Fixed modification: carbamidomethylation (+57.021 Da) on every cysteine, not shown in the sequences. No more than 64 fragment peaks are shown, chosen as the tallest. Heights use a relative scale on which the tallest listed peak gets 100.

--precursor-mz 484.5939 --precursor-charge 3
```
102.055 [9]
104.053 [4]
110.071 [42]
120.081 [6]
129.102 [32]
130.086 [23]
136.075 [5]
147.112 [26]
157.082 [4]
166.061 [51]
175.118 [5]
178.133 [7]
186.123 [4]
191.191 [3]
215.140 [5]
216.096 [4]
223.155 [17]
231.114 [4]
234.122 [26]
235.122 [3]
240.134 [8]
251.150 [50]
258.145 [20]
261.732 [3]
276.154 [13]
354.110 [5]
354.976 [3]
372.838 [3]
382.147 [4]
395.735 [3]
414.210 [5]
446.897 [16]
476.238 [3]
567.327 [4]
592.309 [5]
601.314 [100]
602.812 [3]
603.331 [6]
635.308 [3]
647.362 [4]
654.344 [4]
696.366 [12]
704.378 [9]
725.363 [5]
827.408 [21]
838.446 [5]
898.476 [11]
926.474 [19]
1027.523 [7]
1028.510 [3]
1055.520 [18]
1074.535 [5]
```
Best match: IHPARIEEMVEK
Probability correct: 90%
Molecular formula: C63H106N18O19S; Mass error: -0.3 ppm; Matched intensity: 58%; Bond coverage: 5 of 11; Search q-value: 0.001; Protein: Ribonuclease Y (rny, A0ABN3Z8I5); Residues: 279-290
Annotation:
```
102.055 [9] = imm(E)
104.053 [4] = imm(M)
110.071 [42] = imm(H)
120.081 [6] = none
129.102 [32] = y1-H2O+
130.086 [23] = y1-NH3+
136.075 [5] = none
147.112 [26] = y1+
157.082 [4] = none
166.061 [51] = none
175.118 [5] = none
178.133 [7] = none
186.123 [4] = none
191.191 [3] = none
215.140 [5] = none
216.096 [4] = none
223.155 [17] = a2+
231.114 [4] = int MV
234.122 [26] = none
235.122 [3] = none
240.134 [8] = none
251.150 [50] = b2+
258.145 [20] = y2-H2O+
261.732 [3] = none
276.154 [13] = y2+
354.110 [5] = none
354.976 [3] = none
372.838 [3] = none
382.147 [4] = none
395.735 [3] = none
414.210 [5] = none
446.897 [16] = y11+++
476.238 [3] = none
567.327 [4] = int PARIE
592.309 [5] = y10-H2O++
601.314 [100] = y10++
602.812 [3] = none
603.331 [6] = none
635.308 [3] = y5+
647.362 [4] = none
654.344 [4] = none
696.366 [12] = int PARIEE
704.378 [9] = none
725.363 [5] = none
827.408 [21] = none
838.446 [5] = none
898.476 [11] = none
926.474 [19] = none
1027.523 [7] = none
1028.510 [3] = none
1055.520 [18] = none
1074.535 [5] = none
```

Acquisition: Sampled organism(s): Bacillus atrophaeus ATCC 9372. Conditions of this sample: strain: ATCC 9372; material: spores; extract: SDS-PAGE single band, trypsin digest. For digestion, trypsin was used. Measured on Q Exactive HF.